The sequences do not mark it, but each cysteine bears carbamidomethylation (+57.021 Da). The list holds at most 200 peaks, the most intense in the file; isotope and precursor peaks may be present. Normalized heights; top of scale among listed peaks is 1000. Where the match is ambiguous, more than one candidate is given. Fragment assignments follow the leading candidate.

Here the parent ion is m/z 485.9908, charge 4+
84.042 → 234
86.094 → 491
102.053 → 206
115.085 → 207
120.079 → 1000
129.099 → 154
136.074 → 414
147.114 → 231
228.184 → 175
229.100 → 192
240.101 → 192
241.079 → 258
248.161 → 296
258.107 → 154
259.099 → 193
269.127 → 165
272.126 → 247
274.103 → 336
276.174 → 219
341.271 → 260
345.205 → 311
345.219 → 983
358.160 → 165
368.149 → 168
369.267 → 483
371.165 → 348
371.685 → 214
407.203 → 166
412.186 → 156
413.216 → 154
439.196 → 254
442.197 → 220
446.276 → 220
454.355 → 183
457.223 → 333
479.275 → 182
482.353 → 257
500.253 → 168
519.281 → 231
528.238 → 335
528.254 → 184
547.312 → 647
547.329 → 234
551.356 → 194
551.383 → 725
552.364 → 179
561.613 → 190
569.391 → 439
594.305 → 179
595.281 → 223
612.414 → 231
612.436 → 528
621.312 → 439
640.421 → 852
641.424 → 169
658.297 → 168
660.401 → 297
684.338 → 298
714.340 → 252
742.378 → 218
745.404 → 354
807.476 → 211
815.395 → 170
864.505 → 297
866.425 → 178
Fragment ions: 147.114 = y1, 248.161 = y2, 345.219 = y3, 547.312 = y5, 660.401 = y6, 807.476 = y7, 864.505 = y8, 272.126 = b3, 528.238 = b7, 439.196 = b6-H2O, 115.085 = a2, 500.253 = a7, 86.094 = imm(L/I), 120.079 = imm(F), 136.074 = imm(Y)
Putative peptide: AAEAGGAEEQYGFLTTPTK
P(correct): 90%
Not ruled out: none
Modifications: none | Formula: C85H129N21O31 | Monoisotopic mass: 1939.9163 Da | Explained intensity: 32% | Cleavages seen: 9 of 18 | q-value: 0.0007 | Taxon: Homo sapiens | Observed mass: 1939.934 Da

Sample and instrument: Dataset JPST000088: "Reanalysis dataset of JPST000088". Biological source: Homo sapiens. Protease for the digest: trypsin. Which instrument? TripleTOF 5600.